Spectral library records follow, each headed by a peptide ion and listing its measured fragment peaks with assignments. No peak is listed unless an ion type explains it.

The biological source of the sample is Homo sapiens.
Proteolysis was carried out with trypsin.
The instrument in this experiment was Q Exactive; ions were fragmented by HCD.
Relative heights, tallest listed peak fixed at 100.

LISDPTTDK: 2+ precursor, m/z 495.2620
129.1023 13 y1-H2O
130.0863 5 y1-NH3
147.1128 9 y1
171.1124 2 PT-CO internal
173.1287 2 IS-CO internal
181.0970 3 PT-H2O internal
199.1078 3 PT internal
199.1807 100 a2
201.1235 5 IS internal
227.1756 17 b2
262.1393 4 y2
345.1768 2 y3-H2O
363.1874 9 y3
415.1826 8 DPTT internal
464.2365 3 y4
543.2794 4 y5-H2O
561.2882 53 y5
676.3177 2 y6
745.3344 2 y7-H2O
763.3469 45 y7
876.4298 6 y8
ID confidence: very strong, 99%